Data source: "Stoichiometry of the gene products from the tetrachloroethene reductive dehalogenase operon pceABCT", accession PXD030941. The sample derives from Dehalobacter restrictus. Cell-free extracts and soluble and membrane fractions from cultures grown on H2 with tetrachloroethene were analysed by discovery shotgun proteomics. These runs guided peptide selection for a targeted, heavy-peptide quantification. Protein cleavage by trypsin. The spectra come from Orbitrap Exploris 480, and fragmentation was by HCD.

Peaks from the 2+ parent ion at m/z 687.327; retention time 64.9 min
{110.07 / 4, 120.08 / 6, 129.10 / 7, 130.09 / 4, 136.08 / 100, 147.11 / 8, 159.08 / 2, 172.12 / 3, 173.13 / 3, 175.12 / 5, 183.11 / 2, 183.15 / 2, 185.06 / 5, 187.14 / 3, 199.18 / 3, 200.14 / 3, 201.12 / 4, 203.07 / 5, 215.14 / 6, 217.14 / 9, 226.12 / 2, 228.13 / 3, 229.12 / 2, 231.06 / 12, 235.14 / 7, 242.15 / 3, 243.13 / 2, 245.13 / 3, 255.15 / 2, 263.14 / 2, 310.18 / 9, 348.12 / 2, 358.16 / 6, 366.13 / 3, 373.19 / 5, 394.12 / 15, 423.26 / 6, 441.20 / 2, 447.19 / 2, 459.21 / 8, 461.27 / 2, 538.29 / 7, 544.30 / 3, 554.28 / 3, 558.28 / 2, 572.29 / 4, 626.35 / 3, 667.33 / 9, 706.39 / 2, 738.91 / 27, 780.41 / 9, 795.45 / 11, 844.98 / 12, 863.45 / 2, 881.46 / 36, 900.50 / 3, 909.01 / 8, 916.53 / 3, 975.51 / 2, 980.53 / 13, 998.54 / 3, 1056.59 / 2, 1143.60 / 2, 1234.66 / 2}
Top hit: DDYVTLEDLYK
Chance of being right: 99%
Runners-up: none close
Formula: C62H92N12O23; Calculated mass: 1372.6398 Da; Bonds covered: 9 of 10; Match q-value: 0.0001; Source protein: AMP-binding protein (GQ588_09185, A0A857DHM1); Location: 13-23; Taxon: Dehalobacter restrictus; Residues whose order the peaks leave open: none
Fragment matches:
{110.07 / 4 = ?, 120.08 / 6 = ?, 129.10 / 7 = y_1-H2O, 130.09 / 4 = y_1-NH3, 136.08 / 100 = Imm-Y, 147.11 / 8 = y_1, 159.08 / 2 = ?, 172.12 / 3 = ?, 173.13 / 3 = int VT-CO, 175.12 / 5 = ?, 183.11 / 2 = int VT-H2O, 183.15 / 2 = ?, 185.06 / 5 = ?, 187.14 / 3 = int TL-CO, 199.18 / 3 = ?, 200.14 / 3 = ?, 201.12 / 4 = int VT, 203.07 / 5 = a_2, 215.14 / 6 = int TL, 217.14 / 9 = ?, 226.12 / 2 = ?, 228.13 / 3 = ?, 229.12 / 2 = int DL, 231.06 / 12 = b_2, 235.14 / 7 = int YV-CO, 242.15 / 3 = ?, 243.13 / 2 = int LE, 245.13 / 3 = ?, 255.15 / 2 = ?, 263.14 / 2 = int YV, 310.18 / 9 = y_2, 348.12 / 2 = ?, 358.16 / 6 = int LED, 366.13 / 3 = a_3, 373.19 / 5 = ?, 394.12 / 15 = b_3, 423.26 / 6 = y_3, 441.20 / 2 = ?, 447.19 / 2 = ?, 459.21 / 8 = int TLED, 461.27 / 2 = ?, 538.29 / 7 = y_4, 544.30 / 3 = ?, 554.28 / 3 = ?, 558.28 / 2 = ?, 572.29 / 4 = ?, 626.35 / 3 = ?, 667.33 / 9 = y_5, 706.39 / 2 = ?, 738.91 / 27 = ?, 780.41 / 9 = y_6, 795.45 / 11 = ?, 844.98 / 12 = ?, 863.45 / 2 = y_7-H2O, 881.46 / 36 = y_7, 900.50 / 3 = ?, 909.01 / 8 = ?, 916.53 / 3 = ?, 975.51 / 2 = ?, 980.53 / 13 = y_8, 998.54 / 3 = ?, 1056.59 / 2 = ?, 1143.60 / 2 = y_9, 1234.66 / 2 = ?}